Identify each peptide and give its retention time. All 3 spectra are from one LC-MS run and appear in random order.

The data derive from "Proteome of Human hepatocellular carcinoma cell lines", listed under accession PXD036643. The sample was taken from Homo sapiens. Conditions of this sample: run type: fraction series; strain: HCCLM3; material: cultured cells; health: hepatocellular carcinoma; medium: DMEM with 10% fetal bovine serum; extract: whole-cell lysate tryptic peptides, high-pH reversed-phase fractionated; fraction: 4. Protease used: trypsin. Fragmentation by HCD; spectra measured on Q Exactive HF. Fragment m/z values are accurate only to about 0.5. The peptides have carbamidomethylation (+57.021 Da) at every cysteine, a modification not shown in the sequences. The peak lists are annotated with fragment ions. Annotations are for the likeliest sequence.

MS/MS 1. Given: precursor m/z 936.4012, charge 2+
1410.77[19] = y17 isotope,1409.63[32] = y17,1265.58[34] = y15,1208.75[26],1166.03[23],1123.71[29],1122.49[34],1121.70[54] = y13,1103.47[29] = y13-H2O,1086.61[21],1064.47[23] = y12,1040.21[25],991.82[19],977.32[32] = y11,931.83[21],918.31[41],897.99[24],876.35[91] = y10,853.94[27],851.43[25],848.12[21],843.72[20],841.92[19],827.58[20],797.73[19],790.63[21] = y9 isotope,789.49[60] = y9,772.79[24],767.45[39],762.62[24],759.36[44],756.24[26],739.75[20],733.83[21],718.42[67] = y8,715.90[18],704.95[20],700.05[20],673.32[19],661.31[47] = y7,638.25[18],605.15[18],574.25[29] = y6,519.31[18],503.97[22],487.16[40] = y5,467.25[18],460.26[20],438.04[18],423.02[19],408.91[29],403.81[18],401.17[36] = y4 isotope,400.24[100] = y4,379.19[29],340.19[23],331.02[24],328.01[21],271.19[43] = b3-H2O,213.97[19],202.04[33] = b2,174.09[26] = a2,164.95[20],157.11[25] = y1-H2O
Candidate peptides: {"NSSSSGSGSGSTSAGSSSPGAR": "secure"}
RT: 9.7 min

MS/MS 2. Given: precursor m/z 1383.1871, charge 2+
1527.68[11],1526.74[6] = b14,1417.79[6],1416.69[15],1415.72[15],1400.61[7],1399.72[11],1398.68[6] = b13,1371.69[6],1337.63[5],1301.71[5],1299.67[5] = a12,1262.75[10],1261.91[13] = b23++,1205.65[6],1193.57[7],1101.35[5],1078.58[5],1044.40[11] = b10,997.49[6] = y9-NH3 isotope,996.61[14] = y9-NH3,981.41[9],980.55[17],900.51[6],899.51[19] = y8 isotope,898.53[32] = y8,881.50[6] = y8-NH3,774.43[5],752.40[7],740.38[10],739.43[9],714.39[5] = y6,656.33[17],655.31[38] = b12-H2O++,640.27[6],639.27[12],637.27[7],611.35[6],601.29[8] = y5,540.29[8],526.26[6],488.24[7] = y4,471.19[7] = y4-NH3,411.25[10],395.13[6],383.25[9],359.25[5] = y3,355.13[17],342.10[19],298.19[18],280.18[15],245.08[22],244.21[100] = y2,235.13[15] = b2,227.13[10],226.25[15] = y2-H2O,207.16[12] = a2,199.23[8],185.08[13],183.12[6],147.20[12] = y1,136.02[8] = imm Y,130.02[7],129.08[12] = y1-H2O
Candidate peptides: {"AYSPLGSPDRPWAKPEDPSLLEDPK": "secure"}
RT: 54.1 min

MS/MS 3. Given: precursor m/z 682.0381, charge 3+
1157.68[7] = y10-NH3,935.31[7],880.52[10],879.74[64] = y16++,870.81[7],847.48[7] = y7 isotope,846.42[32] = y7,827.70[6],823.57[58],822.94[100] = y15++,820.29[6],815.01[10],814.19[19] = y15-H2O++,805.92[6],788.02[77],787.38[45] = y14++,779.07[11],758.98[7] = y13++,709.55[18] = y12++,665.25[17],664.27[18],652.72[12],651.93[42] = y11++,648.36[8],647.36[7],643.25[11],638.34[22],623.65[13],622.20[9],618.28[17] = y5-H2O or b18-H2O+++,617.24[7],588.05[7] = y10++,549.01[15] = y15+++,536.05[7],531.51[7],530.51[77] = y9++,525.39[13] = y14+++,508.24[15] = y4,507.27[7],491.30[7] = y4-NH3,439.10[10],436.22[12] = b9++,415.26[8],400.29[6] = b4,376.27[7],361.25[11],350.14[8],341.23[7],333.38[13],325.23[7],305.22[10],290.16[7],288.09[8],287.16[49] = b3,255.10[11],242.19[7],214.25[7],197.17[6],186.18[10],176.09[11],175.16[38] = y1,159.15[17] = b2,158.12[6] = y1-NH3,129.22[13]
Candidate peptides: {"TGQIAGVDKDGRPLQPHVR": "secure"}
RT: 25.2 min